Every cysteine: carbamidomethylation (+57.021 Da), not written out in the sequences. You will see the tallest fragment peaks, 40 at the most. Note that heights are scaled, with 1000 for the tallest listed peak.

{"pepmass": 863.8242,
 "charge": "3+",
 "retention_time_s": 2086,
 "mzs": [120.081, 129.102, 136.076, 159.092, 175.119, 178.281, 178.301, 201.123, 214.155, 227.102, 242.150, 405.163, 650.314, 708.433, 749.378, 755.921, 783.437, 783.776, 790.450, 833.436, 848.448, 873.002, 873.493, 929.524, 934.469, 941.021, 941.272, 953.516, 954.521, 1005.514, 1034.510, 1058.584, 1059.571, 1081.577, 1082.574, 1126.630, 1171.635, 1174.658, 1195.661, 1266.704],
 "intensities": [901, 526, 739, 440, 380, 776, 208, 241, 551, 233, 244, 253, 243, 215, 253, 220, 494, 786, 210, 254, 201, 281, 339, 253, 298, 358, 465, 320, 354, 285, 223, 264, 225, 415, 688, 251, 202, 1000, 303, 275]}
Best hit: QIPPAVVRPLIVATEATSNVLGGMR
Reliability: 0.60
Observed mass: 2588.451 Da
Peak assignments:
  175.12 y_1
  214.16 a_2
  242.15 b_2
  783.44 y_23^3
  783.78 y_23^3 iso1
  833.44 y_8
  934.47 y_9
  1005.51 y_10
  1174.66 y_23^2

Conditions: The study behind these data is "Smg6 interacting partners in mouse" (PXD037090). Sample: Mus musculus. Conditions of this sample: material: chromatoid body from testis; genotype: control (Smg6 floxed, Ngn3-Cre negative); extract: DDX4 immunoprecipitation (chromatoid body isolation). Peptides were generated by digestion with trypsin. Run on LTQ Orbitrap Elite, fragmented with HCD.